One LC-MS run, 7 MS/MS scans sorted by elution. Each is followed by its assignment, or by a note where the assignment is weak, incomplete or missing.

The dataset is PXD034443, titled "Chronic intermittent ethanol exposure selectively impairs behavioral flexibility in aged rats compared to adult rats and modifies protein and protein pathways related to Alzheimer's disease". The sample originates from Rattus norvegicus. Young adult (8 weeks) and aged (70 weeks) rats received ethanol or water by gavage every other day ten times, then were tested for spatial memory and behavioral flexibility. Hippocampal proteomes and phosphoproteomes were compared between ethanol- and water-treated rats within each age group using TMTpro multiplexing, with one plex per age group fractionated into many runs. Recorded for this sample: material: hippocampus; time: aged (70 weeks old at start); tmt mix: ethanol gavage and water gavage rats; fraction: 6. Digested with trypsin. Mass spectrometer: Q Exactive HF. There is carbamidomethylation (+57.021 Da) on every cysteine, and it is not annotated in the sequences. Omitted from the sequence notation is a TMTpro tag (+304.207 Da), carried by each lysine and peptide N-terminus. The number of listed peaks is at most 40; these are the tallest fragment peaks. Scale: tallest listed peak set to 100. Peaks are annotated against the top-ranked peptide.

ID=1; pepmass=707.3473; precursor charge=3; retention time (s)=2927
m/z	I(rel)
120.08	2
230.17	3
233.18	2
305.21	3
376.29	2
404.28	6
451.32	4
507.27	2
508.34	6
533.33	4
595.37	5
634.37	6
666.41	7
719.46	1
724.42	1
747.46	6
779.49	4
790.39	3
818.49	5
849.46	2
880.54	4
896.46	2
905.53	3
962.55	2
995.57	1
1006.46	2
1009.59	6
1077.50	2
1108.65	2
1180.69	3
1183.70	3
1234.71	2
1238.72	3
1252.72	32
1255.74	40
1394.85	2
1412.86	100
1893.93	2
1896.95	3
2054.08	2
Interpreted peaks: y1 +K (451.32); y2 +G (508.34); y4 +SE (724.42); y6 +GN[Deamidated] (896.46); b2 +DS (507.27); b5 +PGE (790.39); b7 +TD (1006.46); b8 +A (1077.50); imm. F (120.08); whole tag (305.21)
Best hit: DSPGETDAFGN[Deamidated]SEGK (probable)

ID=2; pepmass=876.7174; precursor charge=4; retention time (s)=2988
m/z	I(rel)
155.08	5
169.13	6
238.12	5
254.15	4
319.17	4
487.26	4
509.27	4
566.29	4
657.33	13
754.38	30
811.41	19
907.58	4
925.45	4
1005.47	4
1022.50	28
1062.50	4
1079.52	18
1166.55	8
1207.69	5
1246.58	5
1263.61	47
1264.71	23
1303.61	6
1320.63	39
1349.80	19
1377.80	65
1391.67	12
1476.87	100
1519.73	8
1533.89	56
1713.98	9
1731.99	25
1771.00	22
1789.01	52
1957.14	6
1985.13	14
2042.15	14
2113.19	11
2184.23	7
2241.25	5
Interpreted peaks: y3 +GSR (319.17); y5 +PA (487.26); y7 +P[Oxidation]G (657.33); y8 +P (754.38); y9 +G (811.41); y10 +N (925.45); y11 +P (1022.50); y12 +G (1079.52); y13 +S (1166.55); y14 +P (1263.61); y15 +G (1320.63); y16 +A (1391.67); y18 +GA (1519.73); b3 +GP[Oxidation]K (907.58); b6 +GEN (1207.69); b7 +G (1264.71); b8 +I (1377.80); b9 +V (1476.87); b10 +G (1533.89); b12 +PT (1731.99); b13 +G (1789.01); b15 +PV (1985.13); b16 +G (2042.15); b17 +A (2113.19); b18 +A (2184.23); b19 +G (2241.25); y11-NH3 (1005.47); y12-NH3 (1062.50); y14-NH3 (1246.58); y15-NH3 (1303.61); b12-H2O (1713.98); b13-H2O (1771.00); a8 (1349.80); a15 (1957.14); GP internal (155.08); VGP internal (254.15); PTGPVG internal (509.27)
Best hit: GP[Oxidation]KGENGIVGPTGPVGAAGPSGPNGPP[Oxidation]GPAGSR (likely)

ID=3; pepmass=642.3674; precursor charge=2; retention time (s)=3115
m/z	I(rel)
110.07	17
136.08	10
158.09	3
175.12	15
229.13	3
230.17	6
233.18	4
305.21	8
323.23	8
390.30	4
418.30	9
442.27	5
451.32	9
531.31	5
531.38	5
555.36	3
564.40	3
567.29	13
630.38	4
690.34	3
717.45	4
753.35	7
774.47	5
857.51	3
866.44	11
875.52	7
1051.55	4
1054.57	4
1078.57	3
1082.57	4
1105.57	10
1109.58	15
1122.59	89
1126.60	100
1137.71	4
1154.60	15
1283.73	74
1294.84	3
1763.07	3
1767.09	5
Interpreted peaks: y1 +R (175.12); y5 (567.29); y7 +GE (753.35); y8 +L (866.44); b1 +L (418.30); b2 +L (531.38); b4 +GE (717.45); b5 +G (774.47); b6 +T (875.52); y1-NH3 (158.09); y2-NH3 (229.13); b6-H2O (857.51); a1 (390.30); parent (1283.73); imm. Y (136.08); whole tag (305.21)
Best hit: LLGEGTYAR (confident)

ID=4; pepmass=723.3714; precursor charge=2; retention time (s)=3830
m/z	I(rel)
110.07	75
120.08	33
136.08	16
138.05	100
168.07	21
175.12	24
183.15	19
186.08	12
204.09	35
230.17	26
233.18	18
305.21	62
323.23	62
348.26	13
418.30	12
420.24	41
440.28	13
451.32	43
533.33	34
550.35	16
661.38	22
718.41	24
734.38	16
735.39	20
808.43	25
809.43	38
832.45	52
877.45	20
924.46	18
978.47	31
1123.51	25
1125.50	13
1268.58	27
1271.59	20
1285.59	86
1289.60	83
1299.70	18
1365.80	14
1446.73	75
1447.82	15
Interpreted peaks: y1 +R (175.12); y7 (808.43); imm. F (120.08); whole tag (305.21)
Best hit: W[Dioxidation]DQSTFIGR (unlikely); else W[Dioxidation]DQSTFLGR (unlikely)
I/L variants: identical fragment masses.

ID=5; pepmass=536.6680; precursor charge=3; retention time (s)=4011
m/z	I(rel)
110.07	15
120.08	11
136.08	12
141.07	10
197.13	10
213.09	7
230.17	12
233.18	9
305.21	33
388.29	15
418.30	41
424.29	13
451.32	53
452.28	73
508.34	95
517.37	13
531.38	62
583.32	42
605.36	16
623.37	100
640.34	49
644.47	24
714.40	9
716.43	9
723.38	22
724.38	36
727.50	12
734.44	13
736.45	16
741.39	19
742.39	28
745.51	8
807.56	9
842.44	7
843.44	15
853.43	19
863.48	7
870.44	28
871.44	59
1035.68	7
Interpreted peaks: y1 +K (451.32); y4 +ET[Dehydrated]A (734.44); y5 +E (863.48); b1 +L (418.30); b2 +I (531.38); b3 +I (644.47); b4 +T (745.51); y4-H2O (716.43); b4-H2O (727.50); whole tag (305.21)
Best hit: LIITEET[Dehydrated]AK (possible); else LIITEE[Dehydrated]TAK (unlikely)
Same sequence; the site is what is uncertain.

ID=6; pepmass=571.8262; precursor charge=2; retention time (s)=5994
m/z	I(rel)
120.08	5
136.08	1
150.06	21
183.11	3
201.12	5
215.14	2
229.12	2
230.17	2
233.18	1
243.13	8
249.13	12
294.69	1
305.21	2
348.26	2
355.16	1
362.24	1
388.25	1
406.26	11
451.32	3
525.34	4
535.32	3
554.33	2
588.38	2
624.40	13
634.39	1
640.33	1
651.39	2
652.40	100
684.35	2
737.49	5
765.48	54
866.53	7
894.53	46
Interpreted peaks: y1 +M (150.06); y2 +V (249.13); b1 +T (406.26); b3 +FV (652.40); b4 +L (765.48); b5 +E (894.53); b2-H2O (535.32); b3-H2O (634.39); a2 (525.34); a3 (624.40); a4 (737.49); a5 (866.53); EV-CO internal (201.12); LE-CO internal (215.14); EV internal (229.12); LE internal (243.13); imm. F (120.08); whole tag (305.21)
Best hit: TFVLEVM (confident)

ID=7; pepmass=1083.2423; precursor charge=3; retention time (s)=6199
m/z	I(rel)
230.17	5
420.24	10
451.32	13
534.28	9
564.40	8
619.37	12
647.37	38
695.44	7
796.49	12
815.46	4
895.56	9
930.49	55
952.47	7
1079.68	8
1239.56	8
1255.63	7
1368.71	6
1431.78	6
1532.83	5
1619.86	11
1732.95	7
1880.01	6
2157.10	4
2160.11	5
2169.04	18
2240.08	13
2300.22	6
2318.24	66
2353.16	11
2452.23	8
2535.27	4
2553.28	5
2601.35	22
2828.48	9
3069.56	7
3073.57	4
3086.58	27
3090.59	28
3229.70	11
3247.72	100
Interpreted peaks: y1 +K (451.32); y2 +L (564.40); y3 +M (695.44); y4 +T (796.49); y5 +V (895.56); y7 +AI (1079.68); y11 (1431.78); y12 +T (1532.83); y13 +S (1619.86); y14 +L (1732.95); y15 +F (1880.01); y19 (2318.24); y22 +PAD (2601.35); y25 +GGI (2828.48); b1 +D (420.24); b3 +GG (534.28); b4 +I (647.37); b6 +PA (815.46); b7 +D (930.49); b10 +PNN (1255.63); b11 +I (1368.71); b19 (2169.04); b20 +A (2240.08); b21 +I (2353.16); b22 +V (2452.23); b23 +T (2553.28); y19-H2O (2300.22); b23-H2O (2535.27); a4 (619.37); parent (3247.72)
Best hit: DGGIPADPNNIFLSTGASDAIVTMLK, carrying a sodium ion in place of a proton (+21.982 Da) at an undetermined site (probable)